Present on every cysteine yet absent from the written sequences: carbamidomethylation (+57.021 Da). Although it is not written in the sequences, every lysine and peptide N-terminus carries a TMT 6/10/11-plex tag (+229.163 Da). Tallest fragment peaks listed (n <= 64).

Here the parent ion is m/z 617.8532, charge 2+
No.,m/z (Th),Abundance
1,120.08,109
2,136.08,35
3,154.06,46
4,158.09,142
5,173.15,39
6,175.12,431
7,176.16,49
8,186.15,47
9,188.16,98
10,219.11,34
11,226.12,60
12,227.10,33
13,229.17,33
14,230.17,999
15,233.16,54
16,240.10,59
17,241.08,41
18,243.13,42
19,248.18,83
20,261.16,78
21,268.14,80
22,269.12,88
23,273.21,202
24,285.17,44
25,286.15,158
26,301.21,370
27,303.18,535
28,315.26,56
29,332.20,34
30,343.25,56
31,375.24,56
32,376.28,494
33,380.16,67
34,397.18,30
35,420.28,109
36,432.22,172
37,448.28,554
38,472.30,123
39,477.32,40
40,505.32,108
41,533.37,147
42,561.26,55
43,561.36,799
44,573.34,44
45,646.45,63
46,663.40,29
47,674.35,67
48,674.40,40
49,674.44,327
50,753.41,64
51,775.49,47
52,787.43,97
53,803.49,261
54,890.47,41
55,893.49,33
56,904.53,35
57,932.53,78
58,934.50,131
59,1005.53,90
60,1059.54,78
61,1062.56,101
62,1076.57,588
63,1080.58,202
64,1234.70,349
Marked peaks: cleaved tag 230.17, b3 561.36, b2 448.28, y2 303.18, y1 175.12, b1 301.21, prec 1234.70, b4 674.44, b5 803.49, a1 273.21, y3 432.22, y2-NH3 286.15, a3 533.37, y1-NH3 158.09, y7 934.50, a2 420.28, imm. F 120.08, y6 787.43, FL internal 261.16, b6 932.53, y5 674.35, a4 646.45, y4 561.26, FL-CO internal 233.16, a5 775.49, y2-H2O 285.17, IE internal 243.13, a6 904.53
Match: AFLIEEQR (99%)
Mods: only the fixed ones
Elemental formula: C53[13C]4H92N13[15N]O16
Precursor error: -0.1 ppm
Matched intensity: 67%
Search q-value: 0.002
Observed mass: 1233.692 Da
Residues the ladder does not order: none

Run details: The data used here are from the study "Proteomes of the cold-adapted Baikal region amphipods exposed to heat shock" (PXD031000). Whole animals (pooled for small species); reduction with TCEP, alkylation with IAA, trypsin digestion and TMT 10-plex labelling on SP3 beads; nano-UPLC C18 150-min gradient, chip-based ESI, Q Exactive HCD. The sample: organism: Eulimnogammarus cyaneus; material: whole body; mixed conditions: heat shock (24.6 °C, 24 h), control 6 °C before and after exposition, pooled reference. The digestion used trypsin. Source instrument: Q Exactive. Fragment m/z values are singly charged equivalents where a charge could be assigned, and as recorded otherwise.